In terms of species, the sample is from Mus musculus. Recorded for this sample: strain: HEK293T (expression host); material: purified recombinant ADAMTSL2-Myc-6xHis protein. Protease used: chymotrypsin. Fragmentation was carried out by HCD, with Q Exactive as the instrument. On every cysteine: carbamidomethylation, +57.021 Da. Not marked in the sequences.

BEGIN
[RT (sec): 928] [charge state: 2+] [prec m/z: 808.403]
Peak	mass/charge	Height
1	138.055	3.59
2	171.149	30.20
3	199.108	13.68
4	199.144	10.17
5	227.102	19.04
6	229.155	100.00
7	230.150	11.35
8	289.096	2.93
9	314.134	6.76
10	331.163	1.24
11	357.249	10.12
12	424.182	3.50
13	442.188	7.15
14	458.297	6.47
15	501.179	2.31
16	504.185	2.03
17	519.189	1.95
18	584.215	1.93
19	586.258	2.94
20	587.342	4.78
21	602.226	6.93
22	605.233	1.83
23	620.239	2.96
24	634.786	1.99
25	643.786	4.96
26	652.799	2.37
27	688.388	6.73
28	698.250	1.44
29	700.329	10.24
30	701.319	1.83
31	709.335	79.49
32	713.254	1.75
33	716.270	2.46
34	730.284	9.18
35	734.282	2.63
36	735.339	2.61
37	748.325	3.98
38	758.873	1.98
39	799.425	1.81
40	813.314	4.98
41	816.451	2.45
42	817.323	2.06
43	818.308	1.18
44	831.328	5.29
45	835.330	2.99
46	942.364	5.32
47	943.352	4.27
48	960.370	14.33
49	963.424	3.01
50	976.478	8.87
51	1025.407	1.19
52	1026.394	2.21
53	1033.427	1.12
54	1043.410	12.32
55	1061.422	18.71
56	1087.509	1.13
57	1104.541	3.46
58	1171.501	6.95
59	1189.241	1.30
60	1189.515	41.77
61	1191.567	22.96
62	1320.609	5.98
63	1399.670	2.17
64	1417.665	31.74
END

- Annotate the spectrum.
  y2 +PL	229.16
y3 +K	357.25
y4 +T	458.30
y5 +E	587.34
y6 +T	688.39
y7 +Q	816.45
y8 +C	976.48
y9 +Q	1104.54
y10 +S	1191.57
y11 +E	1320.61
y12 +P	1417.67
y12^2	709.34
y13^2 +V	758.87
b2 +VV	199.14
y7-NH3	799.43
y9-NH3	1087.51
y12-H2O^2	700.33
a2	171.15
internal PE-CO	199.11
internal PE	227.10
internal TK	230.15
internal QC	289.10
internal PES	314.13
internal SQCQ	504.19
internal CQTE	519.19
internal PESQC	602.23
internal PESQCQ	730.28

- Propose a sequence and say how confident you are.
  VVPESQCQTETKPL
Assignment confidence: near certain, 99%